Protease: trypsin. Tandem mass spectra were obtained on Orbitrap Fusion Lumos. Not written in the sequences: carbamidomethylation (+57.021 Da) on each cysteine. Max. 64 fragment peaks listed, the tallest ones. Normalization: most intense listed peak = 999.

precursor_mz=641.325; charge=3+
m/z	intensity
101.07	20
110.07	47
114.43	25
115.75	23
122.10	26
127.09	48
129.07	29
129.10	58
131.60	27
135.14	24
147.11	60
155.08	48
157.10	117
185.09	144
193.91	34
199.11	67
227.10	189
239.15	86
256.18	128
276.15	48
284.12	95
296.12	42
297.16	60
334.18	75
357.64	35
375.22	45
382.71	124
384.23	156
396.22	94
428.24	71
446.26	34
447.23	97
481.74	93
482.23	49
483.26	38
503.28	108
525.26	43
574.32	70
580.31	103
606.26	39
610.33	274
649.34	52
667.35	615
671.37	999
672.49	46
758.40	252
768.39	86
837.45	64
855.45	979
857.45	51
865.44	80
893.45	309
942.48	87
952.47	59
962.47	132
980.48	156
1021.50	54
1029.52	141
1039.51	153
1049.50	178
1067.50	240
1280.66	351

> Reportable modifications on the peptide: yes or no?
No, none to report.

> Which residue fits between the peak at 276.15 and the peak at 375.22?
Difference 99.07, in line with valine (V) (residue mass 99.07).

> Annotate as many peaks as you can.
y1 +K = 147.11, y2 +E = 276.15, y3 +V = 375.22, y4 +A = 446.26, y5 +G = 503.28, y6 +A = 574.32, y7 +P = 671.37, y8 +S = 758.40, y9 +P = 855.45, y9^2 = 428.24, y10 +S = 942.48, y11 +S = 1029.52, b2 +VR = 256.18, b3 +Q = 384.23, b5 +PE = 610.33, b6 +G = 667.35, b6^2 = 334.18, b7^2 +P = 382.71, b8 +E = 893.45, b8^2 = 447.23, b9 +S = 980.48, b10 +S = 1067.50, y1-H2O = 129.10, y9-H2O = 837.45, b2-NH3 = 239.15, b5-NH3^2 = 297.16, b6-H2O = 649.34, b9-H2O = 962.47, b9-H2O^2 = 481.74, b9-NH3^2 = 482.23, b10-H2O = 1049.50, b10-H2O^2 = 525.26, a10 = 1039.51, GP-CO internal = 127.09, AG internal = 129.07, GP internal = 155.08, SP-CO internal = 157.10, SP internal = 185.09, PE-CO internal = 199.11, PE internal = 227.10, PEG internal = 284.12, PAGAV internal = 396.22, imm. Q = 101.07

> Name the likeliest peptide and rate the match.
VRQPEGPESSPSPAGAVEK
Est. probability: 99%

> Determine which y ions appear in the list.
y1, y2, y3, y4, y5, y6, y7, y8, y9, y10 and y11.

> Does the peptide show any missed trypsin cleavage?
1, namely after R2.